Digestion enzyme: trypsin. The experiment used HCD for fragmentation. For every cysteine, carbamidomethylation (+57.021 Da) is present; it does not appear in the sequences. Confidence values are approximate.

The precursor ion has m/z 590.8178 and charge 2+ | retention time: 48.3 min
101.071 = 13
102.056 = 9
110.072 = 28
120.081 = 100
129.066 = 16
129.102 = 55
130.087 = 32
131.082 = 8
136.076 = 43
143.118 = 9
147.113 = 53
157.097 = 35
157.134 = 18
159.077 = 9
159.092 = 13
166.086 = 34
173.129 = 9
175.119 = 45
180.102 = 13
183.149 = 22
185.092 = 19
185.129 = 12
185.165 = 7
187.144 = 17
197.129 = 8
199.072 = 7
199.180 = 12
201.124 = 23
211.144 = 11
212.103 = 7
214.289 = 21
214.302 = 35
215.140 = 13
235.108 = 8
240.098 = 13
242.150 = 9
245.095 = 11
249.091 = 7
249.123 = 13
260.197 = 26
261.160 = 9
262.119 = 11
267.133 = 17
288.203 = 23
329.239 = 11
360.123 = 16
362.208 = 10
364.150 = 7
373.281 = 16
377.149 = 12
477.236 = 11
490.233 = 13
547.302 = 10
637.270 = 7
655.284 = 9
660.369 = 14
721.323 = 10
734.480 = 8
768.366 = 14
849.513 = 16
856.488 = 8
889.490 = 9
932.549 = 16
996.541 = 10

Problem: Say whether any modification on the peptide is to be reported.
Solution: Yes, this peptide carries oxidation on M3.

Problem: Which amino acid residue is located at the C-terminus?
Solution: Residue: lysine (K).

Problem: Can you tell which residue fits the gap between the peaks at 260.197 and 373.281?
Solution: Observed difference: 113.084. Matching residue: leucine or isoleucine (L/I). Residue mass: 113.084.

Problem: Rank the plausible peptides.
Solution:
1. SPM[Oxidation]DTFLLIK (prob. 0.99)

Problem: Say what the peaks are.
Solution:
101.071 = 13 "?"
102.056 = 9 "?"
110.072 = 28 "?"
120.081 = 100 "imm. F"
129.066 = 16 "?"
129.102 = 55 "y1-H2O"
130.087 = 32 "y1-NH3"
131.082 = 8 "?"
136.076 = 43 "?"
143.118 = 9 "?"
147.113 = 53 "y1"
157.097 = 35 "a2"
157.134 = 18 "?"
159.077 = 9 "?"
159.092 = 13 "?"
166.086 = 34 "?"
173.129 = 9 "?"
175.119 = 45 "?"
180.102 = 13 "?"
183.149 = 22 "?"
185.092 = 19 "b2"
185.129 = 12 "?"
185.165 = 7 "?"
187.144 = 17 "?"
197.129 = 8 "?"
199.072 = 7 "?"
199.180 = 12 "?"
201.124 = 23 "?"
211.144 = 11 "?"
212.103 = 7 "?"
214.289 = 21 "?"
214.302 = 35 "?"
215.140 = 13 "?"
235.108 = 8 "?"
240.098 = 13 "?"
242.150 = 9 "?"
245.095 = 11 "?"
249.091 = 7 "?"
249.123 = 13 "?"
260.197 = 26 "y2"
261.160 = 9 "?"
262.119 = 11 "?"
267.133 = 17 "?"
288.203 = 23 "?"
329.239 = 11 "?"
360.123 = 16 "int. PM[Oxidation]D"
362.208 = 10 "int. TFL"
364.150 = 7 "int. DTF"
373.281 = 16 "y3"
377.149 = 12 "?"
477.236 = 11 "int. DTFL"
490.233 = 13 "?"
547.302 = 10 "y9²⁺"
637.270 = 7 "?"
655.284 = 9 "?"
660.369 = 14 "?"
721.323 = 10 "int. PM[Oxidation]DTFL"
734.480 = 8 "y6"
768.366 = 14 "?"
849.513 = 16 "y7"
856.488 = 8 "?"
889.490 = 9 "?"
932.549 = 16 "y8-CH4SO"
996.541 = 10 "y8"

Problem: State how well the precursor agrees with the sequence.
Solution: theoretical_mz=590.8178; error=+0.1 ppm.